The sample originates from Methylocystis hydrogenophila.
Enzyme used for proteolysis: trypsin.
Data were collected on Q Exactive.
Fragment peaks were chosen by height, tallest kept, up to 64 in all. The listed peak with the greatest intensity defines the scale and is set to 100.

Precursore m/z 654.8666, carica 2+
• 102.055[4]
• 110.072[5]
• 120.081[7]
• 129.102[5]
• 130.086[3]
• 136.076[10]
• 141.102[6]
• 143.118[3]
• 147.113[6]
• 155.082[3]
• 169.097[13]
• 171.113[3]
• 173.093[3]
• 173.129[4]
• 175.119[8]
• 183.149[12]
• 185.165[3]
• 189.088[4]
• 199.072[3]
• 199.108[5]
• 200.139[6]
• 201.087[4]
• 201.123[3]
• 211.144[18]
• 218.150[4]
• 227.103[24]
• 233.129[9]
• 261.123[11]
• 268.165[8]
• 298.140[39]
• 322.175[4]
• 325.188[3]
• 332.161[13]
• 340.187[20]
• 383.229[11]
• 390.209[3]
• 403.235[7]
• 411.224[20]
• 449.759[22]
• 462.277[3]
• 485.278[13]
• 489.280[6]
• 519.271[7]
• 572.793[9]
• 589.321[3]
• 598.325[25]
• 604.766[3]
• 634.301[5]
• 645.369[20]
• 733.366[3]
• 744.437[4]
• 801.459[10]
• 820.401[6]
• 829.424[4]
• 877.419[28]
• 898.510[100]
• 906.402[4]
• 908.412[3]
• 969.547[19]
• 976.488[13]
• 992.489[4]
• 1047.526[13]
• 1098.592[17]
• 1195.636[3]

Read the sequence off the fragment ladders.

With a charge of 2+, the precursor at m/z 654.8666 amounts to 1307.719 Da as a neutral molecule.

Take water plus a proton (19.018) as the start and read the y series from the C-terminus:
y1 175.119: +156.101 = R
y3 390.209: +215.090 = possibly N + T, or Q + S
y4 489.280: +99.071 = V
y ion 645.369: +156.089 = possibly R, or G + V
y ion 744.437: +99.068 = V
y ion 801.459: +57.022 = G
y ion 898.510: +97.051 = P
y ion 969.547: +71.037 = A
y ion 1098.592: +129.045 = E
y ion 1195.636: +97.044 = P
MH+ exceeds the last y ion by 113.09, corresponding to L/I

b series, N-terminal end first, starting from the mass of a proton (1.007):
b2 211.144: +210.137 = possibly L/I + P
b3 340.187: +129.043 = E
b4 411.224: +71.037 = A

Reading, N- to C-terminus: LPEAPGV[gap 156.089]V[gap 215.090]R (unresolved stretches are given as masses). I and L are not distinguished.

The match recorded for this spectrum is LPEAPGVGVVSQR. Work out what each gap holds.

- GV: calculated 156.090, observed 156.089
- SQ: calculated 215.091, observed 215.090
The whole peptide comes to 1307.720 Da, against 1307.719 measured.

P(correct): 0.99
Fragment assignments: 102.06 -> imm E, 141.10 -> internal-AP-CO, 155.08 -> internal-PG, 169.10 -> internal-AP, 173.09 -> internal-EA-CO, 175.12 -> y1+, 183.15 -> a2+, 199.11 -> internal-PE-CO, 201.09 -> internal-EA, 211.14 -> b2+, 227.10 -> internal-PE, 298.14 -> internal-PEA, 322.18 -> b3-H2O+, 325.19 -> internal-APGV, 340.19 -> b3+, 383.23 -> a4+, 390.21 -> y3+, 411.22 -> b4+, 449.76 -> y9++, 485.28 -> y10++, 489.28 -> y4+, 589.32 -> y12-H2O++, 598.33 -> y12++, 645.37 -> y6+, 744.44 -> y7+, 801.46 -> y8+, 898.51 -> y9+, 969.55 -> y10+, 1098.59 -> y11+, 1195.64 -> y12+